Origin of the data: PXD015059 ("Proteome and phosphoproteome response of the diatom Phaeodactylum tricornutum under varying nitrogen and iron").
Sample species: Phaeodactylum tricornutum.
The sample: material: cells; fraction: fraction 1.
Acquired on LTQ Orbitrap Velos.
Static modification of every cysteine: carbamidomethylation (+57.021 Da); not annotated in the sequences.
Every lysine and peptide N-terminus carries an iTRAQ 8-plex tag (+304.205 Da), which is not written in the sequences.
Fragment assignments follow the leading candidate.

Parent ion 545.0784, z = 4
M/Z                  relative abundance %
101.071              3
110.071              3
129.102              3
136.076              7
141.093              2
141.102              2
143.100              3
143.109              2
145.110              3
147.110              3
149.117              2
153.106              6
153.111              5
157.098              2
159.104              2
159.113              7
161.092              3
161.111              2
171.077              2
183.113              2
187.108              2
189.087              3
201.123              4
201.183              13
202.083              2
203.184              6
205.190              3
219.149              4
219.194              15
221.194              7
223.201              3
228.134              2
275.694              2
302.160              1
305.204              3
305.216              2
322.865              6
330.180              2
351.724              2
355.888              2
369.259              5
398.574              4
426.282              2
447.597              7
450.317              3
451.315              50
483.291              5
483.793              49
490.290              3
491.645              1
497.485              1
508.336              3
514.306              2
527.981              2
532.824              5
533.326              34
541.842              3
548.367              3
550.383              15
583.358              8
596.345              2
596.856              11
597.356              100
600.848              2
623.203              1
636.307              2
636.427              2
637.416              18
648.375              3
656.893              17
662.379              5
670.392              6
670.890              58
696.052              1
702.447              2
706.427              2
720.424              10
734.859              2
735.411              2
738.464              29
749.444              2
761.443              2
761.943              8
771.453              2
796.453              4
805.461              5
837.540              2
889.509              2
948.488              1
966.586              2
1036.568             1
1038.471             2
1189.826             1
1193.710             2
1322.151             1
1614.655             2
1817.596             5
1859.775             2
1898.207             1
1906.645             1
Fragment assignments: 451.315 = y1, 550.383 = y2, 275.694 = y2^2+, 637.416 = y3, 738.464 = y4, 837.540 = y5, 369.259 = b1^2+, 426.282 = b2^2+, 966.586 = b3, 483.793 = b3^2+, 533.326 = b4^2+, 1193.710 = b5, 597.356 = b5^2+, 670.890 = b6^2+, 720.424 = b7^2+, 662.379 = b6-17^2+, 761.943 = b8-18^2+, 805.461 = b9-18^2+, 159.113 = int SV-28, 161.092 = int TS-28, 171.077 = int TS-18, 183.113 = int VT-18, 187.108 = int SV, 189.087 = int TS, 201.123 = int VT, 228.134 = int VQ, 101.071 = immonium Q, 305.216 = cleaved tag
Ranking:
1. KNDVQFVTSVK (99%)
PTMs: only the fixed ones
Calculated monoisotopic mass: 2176.2984 Da
Intensity explained: 63%
Bond coverage: 10 of 10